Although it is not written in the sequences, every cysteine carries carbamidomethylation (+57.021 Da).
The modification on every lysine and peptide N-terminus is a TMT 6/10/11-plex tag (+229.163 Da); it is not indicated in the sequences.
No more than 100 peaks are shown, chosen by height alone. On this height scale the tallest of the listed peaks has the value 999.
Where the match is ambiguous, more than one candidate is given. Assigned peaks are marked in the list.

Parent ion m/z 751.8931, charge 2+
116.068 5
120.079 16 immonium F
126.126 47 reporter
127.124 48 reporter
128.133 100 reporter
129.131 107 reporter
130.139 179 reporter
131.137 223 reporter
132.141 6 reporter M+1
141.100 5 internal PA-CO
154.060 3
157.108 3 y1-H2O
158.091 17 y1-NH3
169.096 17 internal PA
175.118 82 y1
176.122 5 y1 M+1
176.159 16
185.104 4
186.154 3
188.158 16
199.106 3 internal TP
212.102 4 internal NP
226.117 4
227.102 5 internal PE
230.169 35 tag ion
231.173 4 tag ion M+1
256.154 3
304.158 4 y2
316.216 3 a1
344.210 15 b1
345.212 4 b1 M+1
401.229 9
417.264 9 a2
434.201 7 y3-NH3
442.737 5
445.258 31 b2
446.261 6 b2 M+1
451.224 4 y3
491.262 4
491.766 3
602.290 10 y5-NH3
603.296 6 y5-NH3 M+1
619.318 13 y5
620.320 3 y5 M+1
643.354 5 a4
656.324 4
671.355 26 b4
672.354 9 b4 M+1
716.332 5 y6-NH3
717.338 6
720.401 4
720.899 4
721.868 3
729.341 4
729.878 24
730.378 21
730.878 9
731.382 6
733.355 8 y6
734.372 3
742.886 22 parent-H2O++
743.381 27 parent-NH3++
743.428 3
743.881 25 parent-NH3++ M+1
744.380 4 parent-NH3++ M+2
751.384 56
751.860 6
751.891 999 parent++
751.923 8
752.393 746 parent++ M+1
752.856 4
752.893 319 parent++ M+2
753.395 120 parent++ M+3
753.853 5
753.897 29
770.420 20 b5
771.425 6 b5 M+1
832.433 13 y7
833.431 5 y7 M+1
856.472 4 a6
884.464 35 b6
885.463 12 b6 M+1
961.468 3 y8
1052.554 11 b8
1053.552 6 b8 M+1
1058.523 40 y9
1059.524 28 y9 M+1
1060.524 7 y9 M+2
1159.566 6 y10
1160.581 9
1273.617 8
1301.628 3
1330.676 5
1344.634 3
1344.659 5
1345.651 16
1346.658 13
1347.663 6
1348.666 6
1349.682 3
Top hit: NTPEVNPAFER - 99%
PTMs: only the fixed ones
Theoretical neutral mass: 1501.7728 Da
Mass error: -0.8 ppm
Intensity explained: 91%
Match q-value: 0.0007

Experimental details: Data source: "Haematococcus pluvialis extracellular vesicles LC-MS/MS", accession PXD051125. Conditions of this sample: organism: Haematococcus pluvialis; material: extracellular vesicles from culture medium; treatment: high light (350 µmol/m2/s) and sodium acetate (45 mM) stress; extract: exosome protein extraction kit, tryptic peptides; method: TMT labelling, HPLC fractionation, LC-MS/MS. Digested with trypsin.